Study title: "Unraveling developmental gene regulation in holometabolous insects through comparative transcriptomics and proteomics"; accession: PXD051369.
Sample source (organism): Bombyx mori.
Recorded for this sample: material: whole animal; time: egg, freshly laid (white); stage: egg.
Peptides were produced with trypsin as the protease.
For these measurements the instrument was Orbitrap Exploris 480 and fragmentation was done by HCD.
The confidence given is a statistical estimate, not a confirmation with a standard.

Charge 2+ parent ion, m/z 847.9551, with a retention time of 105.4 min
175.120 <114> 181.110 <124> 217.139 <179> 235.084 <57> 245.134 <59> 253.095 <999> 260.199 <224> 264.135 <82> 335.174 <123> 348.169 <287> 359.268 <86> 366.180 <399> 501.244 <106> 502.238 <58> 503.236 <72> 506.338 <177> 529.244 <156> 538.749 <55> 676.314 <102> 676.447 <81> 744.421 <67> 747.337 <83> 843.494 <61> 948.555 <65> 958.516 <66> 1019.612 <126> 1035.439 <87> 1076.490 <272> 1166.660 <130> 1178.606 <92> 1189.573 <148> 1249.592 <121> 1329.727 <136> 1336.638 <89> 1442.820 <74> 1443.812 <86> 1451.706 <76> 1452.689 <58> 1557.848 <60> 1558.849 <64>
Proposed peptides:
- HDIYFANSAGIFVLK: very high, 99%
Modified residues: none; Molecular formula: C81H119N19O21; Error: +7.6 ppm; Bond coverage: 11 of 14; Protein match: Ommochrome-binding protein-like (A0A8R2QZG2); Protein's organism: Bombyx mori
Matched peaks:
253.095 → b2
366.180 → b3
348.169 → b3-H2O
1076.490 → b10
260.199 → y2
506.338 → y4
529.244 → b4
1189.573 → b11
1329.727 → y12
1166.660 → y11
676.314 → b5
1336.638 → b12
359.268 → y3
1443.812 → y13 M+1
676.447 → y6
1442.820 → y13
948.555 → y9
1558.849 → y14 M+1
1557.848 → y14
235.084 → b2-H2O
538.749 → b10²⁺